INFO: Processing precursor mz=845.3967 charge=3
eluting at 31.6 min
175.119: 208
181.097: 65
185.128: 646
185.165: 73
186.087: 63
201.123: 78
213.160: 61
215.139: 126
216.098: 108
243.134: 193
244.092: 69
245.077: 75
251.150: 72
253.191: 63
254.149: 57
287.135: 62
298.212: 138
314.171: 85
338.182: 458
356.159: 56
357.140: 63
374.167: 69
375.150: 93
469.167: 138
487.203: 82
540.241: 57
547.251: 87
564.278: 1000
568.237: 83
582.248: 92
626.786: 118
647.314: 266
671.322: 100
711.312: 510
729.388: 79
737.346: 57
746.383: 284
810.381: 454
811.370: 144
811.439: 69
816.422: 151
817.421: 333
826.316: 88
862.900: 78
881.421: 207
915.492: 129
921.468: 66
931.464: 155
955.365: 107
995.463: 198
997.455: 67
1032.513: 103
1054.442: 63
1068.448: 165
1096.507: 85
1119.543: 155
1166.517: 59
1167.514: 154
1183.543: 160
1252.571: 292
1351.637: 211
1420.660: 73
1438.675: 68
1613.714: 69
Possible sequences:
1. LALEEDIHSEDVSTNAVM[+15.9949]PEYR	almost certain
PTMs: oxidation on M18 | Elemental formula: C107H168N28O41S | Theoretical neutral mass: 2533.1642 Da | Mass error: +1.6 ppm | Intensity explained: 79% | Bond coverage: 14 of 21 | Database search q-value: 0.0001 | Protein match: Probable nicotinate-nucleotide pyrophosphorylase [carboxylating] (nadC, A0AAQ2UAS2) | Location: 18-39 | Species: Roseburia intestinalis | Precursor neutral mass: 2533.168 Da | Residues whose order the peaks leave open: L1-A2, E4-D6, I7-H8, S9-D11, P19-E20
Fragment matches: y1 = 175.119, y2 = 338.182, y4 = 564.278, y5 = 711.312, y5^2+ = 356.159, y6 = 810.381, y7 = 881.421, y8 = 995.463, y9 = 1096.507, y10 = 1183.543, y14 = 1613.714, b2 = 185.128, b3 = 298.212, b6 = 671.322, b8 = 921.468, b11 = 1252.571, b11^2+ = 626.786, b12 = 1351.637, b13 = 1438.675, b16^2+ = 862.900, y4-NH3 = 547.251, y5-CH4SO = 647.314, y6-CH4SO = 746.383, y7-CH4SO = 817.421, y8-CH4SO = 931.464, y9-CH4SO = 1032.513, y9-NH3^2+ = 540.241, y10-CH4SO = 1119.543, y10-NH3 = 1166.517, b13-H2O = 1420.660, internal NA = 186.087, internal LE-CO = 215.139, internal TN = 216.098, internal LE = 243.134, internal ED = 245.077, internal IH = 251.150, internal TNA = 287.135, internal ALE = 314.171, internal STNA = 374.167, internal HSED = 469.167, internal LEED = 487.203

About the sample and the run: Sample origin: Roseburia intestinalis L1-82. Sample conditions: strain: L1-82; genome: PRJNA30005; medium: YCFA with 0.5% glucose; time: mid-exponential phase. The protease used was trypsin. How were the spectra acquired? On Q Exactive, using HCD.